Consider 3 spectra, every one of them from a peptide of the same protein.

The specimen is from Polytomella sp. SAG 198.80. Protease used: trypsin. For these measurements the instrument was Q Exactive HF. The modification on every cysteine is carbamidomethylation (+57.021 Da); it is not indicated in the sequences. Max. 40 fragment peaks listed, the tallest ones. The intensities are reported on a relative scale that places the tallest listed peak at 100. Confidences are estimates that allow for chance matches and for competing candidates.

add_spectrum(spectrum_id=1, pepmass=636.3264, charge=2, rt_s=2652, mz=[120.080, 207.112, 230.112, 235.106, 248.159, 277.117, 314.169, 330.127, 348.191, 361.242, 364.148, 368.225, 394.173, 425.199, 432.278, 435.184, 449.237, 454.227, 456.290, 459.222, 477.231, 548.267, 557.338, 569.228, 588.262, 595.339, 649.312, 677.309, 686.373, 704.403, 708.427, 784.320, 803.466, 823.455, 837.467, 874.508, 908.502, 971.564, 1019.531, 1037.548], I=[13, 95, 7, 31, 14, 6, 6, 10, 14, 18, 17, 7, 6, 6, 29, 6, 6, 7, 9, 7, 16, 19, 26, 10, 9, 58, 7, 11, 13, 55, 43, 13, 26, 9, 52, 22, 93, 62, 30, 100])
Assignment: SFEAEIYALTK
Assignment confidence: near certain
Annotated peaks: 120.080 (imm(F)), 207.112 (a2), 235.106 (b2), 248.159 (y2), 277.117 (internal-FE), 314.169 (internal-AEI), 330.127 (internal-EAE), 348.191 (internal-IYA), 361.242 (y3), 364.148 (b3), 432.278 (y4), 435.184 (b4), 449.237 (internal-YALT), 477.231 (internal-AEIY), 595.339 (y5), 649.312 (a6), 677.309 (b6), 708.427 (y6), 837.467 (y7), 908.502 (y8), 1019.531 (y9-H2O), 1037.548 (y9)

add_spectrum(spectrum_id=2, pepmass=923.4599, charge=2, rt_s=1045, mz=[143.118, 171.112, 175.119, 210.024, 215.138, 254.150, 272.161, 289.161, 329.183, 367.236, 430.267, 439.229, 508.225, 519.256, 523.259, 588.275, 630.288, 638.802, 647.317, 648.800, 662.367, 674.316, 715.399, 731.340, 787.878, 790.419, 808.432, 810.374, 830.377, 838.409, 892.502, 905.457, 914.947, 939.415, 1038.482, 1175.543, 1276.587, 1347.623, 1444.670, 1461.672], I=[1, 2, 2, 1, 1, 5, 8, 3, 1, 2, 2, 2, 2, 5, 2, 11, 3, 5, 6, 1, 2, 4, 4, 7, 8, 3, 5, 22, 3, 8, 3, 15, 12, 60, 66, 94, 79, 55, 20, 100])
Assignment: GITINATHVEYQTENR
Assignment confidence: near certain
Annotated peaks: 143.118 (a2), 171.112 (b2), 175.119 (y1), 215.138 (internal-IT), 254.150 (b3-H2O), 272.161 (b3), 289.161 (y2), 329.183 (internal-TIN), 367.236 (b4-H2O), 519.256 (y4), 588.275 (y9^2+), 630.288 (y5-NH3), 638.802 (y10^2+), 647.317 (y5), 674.316 (y11^2+), 731.340 (y12^2+), 787.878 (y13^2+), 790.419 (b8-H2O), 808.432 (b8), 810.374 (y6), 838.409 (y14^2+), 914.947 (precursor-NH3^2+), 939.415 (y7), 1038.482 (y8), 1175.543 (y9), 1276.587 (y10), 1347.623 (y11), 1461.672 (y12)

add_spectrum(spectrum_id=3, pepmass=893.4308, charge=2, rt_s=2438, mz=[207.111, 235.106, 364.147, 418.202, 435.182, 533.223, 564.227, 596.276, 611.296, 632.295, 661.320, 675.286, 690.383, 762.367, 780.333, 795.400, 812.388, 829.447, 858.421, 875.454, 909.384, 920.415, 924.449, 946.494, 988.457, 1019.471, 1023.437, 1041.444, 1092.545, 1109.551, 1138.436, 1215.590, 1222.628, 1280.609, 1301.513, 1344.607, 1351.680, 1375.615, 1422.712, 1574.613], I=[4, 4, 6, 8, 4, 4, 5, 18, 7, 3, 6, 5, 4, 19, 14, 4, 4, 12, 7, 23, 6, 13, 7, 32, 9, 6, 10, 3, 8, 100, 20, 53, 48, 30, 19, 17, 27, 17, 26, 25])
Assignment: SFEAEIYALTKDEGGR
Assignment confidence: near certain
Annotated peaks: 207.111 (a2), 235.106 (b2), 364.147 (b3), 418.202 (y4), 435.182 (b4), 533.223 (y5), 564.227 (b5), 661.320 (y6), 762.367 (y7), 858.421 (y8-NH3), 875.454 (y8), 946.494 (y9), 1109.551 (y10), 1222.628 (y11), 1351.680 (y12), 1422.712 (y13)

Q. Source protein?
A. Elongation factor Tu (PPAR00522_LOCUS2079, A0A7S0UPJ5, Polytomella parva).

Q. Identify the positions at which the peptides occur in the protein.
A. GITINATHVEYQTENR (91-106), SFEAEIYALTK (337-347), SFEAEIYALTKDEGGR (337-352).

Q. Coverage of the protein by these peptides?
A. 32 out of 426 residues (8%).